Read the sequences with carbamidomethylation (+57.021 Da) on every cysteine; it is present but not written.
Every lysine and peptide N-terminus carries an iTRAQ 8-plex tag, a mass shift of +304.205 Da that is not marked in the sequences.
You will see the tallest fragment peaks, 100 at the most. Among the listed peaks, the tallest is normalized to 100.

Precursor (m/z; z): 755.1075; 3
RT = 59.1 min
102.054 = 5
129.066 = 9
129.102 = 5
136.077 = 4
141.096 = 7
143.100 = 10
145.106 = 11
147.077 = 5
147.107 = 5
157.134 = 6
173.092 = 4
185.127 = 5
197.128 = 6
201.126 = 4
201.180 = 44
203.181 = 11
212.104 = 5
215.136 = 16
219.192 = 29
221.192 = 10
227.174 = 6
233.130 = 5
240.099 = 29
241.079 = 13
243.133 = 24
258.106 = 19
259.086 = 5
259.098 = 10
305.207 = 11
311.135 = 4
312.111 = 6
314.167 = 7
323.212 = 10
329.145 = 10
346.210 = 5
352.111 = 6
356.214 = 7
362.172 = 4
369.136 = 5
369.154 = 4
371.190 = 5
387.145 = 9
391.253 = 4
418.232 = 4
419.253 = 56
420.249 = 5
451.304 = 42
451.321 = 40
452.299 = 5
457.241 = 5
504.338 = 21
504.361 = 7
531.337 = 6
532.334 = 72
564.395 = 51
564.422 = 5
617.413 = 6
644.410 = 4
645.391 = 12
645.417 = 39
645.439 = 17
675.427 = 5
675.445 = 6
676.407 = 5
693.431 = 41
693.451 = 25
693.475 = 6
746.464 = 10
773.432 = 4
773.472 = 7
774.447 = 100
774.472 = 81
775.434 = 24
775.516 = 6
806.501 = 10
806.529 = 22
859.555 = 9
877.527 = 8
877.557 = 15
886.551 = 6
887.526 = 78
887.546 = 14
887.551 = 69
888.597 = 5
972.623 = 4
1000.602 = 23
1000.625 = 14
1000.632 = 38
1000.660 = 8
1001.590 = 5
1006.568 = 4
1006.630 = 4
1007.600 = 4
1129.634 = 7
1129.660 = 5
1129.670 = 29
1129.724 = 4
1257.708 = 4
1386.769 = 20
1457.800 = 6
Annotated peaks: E immonium (102.054) | internal-QEA-H2O (311.135) | internal-EAI (314.167) | internal-QEA (329.145) | internal-ILE (356.214) | internal-EQE-H2O (369.136) | internal-IEQ (371.190) | internal-EQE (387.145) | a1+ (391.253) | b1+ (419.253) | y1+ (451.321) | a2+ (504.338) | b2+ (532.334) | y2+ (564.395) | a3+ (617.413) | b3+ (645.417) | y3-H2O+ (675.427) | y3-NH3+ (676.407) | y3+ (693.451) | a4+ (746.464) | b4+ (774.472) | y4+ (806.529) | y5-H2O+ (859.555) | y5+ (877.557) | b5+ (887.551) | b6+ (1000.632) | b7+ (1129.670) | b8+ (1257.708) | b9+ (1386.769) | b10+ (1457.800)
Best candidate: NILELIEQEAIELK - 99%
Modifications: only the fixed ones
Molecular formula: C88[13C]14H175N23[15N]2O31
Mass error: -12.8 ppm
Explained intensity: 44%
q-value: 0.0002
Precursor neutral mass: 2262.301 Da
Order taken from the database: none

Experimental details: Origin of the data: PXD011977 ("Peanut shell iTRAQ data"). Sample organism: Arachis hypogaea. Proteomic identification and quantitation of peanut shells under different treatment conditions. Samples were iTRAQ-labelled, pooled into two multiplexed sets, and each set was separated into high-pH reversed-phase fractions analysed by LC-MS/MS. Experimental condition: run type: fraction series; material: shell; extract: high-pH reversed-phase peptide fraction; itraq channels: mixed treatment conditions. Digestion: trypsin. Instrument for these spectra: TripleTOF 5600.